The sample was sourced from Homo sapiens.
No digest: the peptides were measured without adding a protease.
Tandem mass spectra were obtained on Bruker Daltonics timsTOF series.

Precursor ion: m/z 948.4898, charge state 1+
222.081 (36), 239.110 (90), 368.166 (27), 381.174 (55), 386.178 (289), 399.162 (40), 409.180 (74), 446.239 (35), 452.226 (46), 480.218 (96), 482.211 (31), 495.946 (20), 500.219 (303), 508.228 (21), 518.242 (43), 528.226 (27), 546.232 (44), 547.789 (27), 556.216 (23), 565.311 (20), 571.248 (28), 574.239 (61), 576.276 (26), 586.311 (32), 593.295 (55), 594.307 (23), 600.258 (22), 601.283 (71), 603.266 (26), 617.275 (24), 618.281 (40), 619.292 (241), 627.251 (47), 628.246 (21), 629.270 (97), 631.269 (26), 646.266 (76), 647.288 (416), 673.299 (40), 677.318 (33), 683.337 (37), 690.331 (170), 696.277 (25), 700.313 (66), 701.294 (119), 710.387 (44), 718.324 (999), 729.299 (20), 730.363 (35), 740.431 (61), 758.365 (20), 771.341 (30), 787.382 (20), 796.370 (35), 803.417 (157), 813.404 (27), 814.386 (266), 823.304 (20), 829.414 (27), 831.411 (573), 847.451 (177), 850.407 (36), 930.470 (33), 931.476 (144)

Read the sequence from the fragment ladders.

At charge 1+, a precursor m/z of 948.4898 gives a neutral mass of 947.483 Da.

With a proton (1.007) as the starting point, the b ladder from the N-terminus reads:
b2 239.110: +238.103 = possibly H + T (order not shown)
b3 386.178: +147.068 = F
b4 500.219: +114.041 = N
b5 647.288: +147.069 = F
b6 718.324: +71.036 = A
b7 831.411: +113.087 = L/I
The gap from the last b ion to the whole peptide (MH+, less water) is 99.07, which corresponds to V

So far the sequence reads <gap 238.103>FNFALV, with masses in place of the unread parts. Any L could be I.

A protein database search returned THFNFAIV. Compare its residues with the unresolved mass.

The gap of 238.103 is TH, calculated 238.107.
Total: 947.487 Da calculated, 947.483 Da from the precursor.

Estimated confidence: 0.99
Peaks accounted for: 710.387 [y6]; 847.451 [y7 +H]; 239.110 [b2 +TH]; 386.178 [b3 +F]; 500.219 [b4 +N]; 647.288 [b5 +F]; 718.324 [b6 +A]; 831.411 [b7 +I]; 482.211 [b4-18]; 629.270 [b5-18]; 700.313 [b6-18]; 701.294 [b6-17]; 813.404 [b7-18]; 814.386 [b7-17]; 619.292 [a5]; 690.331 [a6]; 803.417 [a7]; 930.470 [precursor-18]; 931.476 [precursor-17]; 409.180 [int. FNF]; 446.239 [int. NFAI]; 480.218 [int. FNFA]